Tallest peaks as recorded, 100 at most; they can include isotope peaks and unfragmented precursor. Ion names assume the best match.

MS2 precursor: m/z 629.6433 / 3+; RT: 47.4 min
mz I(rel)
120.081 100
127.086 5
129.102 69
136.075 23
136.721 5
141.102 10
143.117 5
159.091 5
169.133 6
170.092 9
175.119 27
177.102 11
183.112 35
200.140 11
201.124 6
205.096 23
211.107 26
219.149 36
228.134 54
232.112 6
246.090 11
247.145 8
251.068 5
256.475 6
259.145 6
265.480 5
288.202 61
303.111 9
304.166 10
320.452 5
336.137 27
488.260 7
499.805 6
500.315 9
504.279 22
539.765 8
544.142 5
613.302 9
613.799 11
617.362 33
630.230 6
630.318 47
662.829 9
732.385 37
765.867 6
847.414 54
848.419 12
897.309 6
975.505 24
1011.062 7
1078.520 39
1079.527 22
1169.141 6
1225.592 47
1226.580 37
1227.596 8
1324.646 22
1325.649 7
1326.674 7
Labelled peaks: y1 +R = 175.12; y2 +I = 288.20; y4 +SE = 504.28; y5 +L = 617.36; y6 +D = 732.39; y7 +D = 847.41; y8 +K = 975.51; y8^2+ = 488.26; y9 +C = 1078.52; y9^2+ = 539.77; y10 +F = 1225.59; y10^2+ = 613.30; y11 +V = 1324.65; y11^2+ = 662.83; b2 +LN = 228.13; b2-17 = 211.11; a2 = 200.14; int(GF-28) = 177.10; int(LS-18) = 183.11; int(LS) = 201.12; int(GF) = 205.10; int(FV-28) = 219.15; int(CK) = 232.11; int(NM) = 246.09; int(FV) = 247.15; int(NMG) = 303.11; int(GFV) = 304.17; int(MGF) = 336.14; immonium F = 120.08; y10^2+ isotope = 613.80; y7 isotope = 848.42; y9 isotope = 1079.53; y11 isotope = 1325.65
Putative peptide: LNMGFVFCKDDLSEIR
Match probability: 99%
Other candidates: none
Modifications: none
Chemical formula: C83H131N21O25S2
Share of listed intensity explained: 72%
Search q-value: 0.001
Source protein: 60S acidic ribosomal protein P0 (PF3D7_1130200, Q8II61)
Species: Plasmodium falciparum
Observed mass: 1885.908 Da
Residues the ladder does not order: L1-N2, M3-F5, S13-E14

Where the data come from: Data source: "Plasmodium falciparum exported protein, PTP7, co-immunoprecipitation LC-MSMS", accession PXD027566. Species sampled: Plasmodium falciparum 3D7. Sample conditions: material: infected red blood cells, mid-trophozoite stage; genotype: PTP7-GFP endogenous tag; treatment: GFP-Trap pull-down of PTP7-GFP; time: mid-trophozoite stage; medium: RPMI 1640 with human serum and AlbuMAX II, human red blood cells; extract: co-immunoprecipitation eluate (GFP-Trap). Digestion enzyme: trypsin. Data acquired on Q Exactive HF.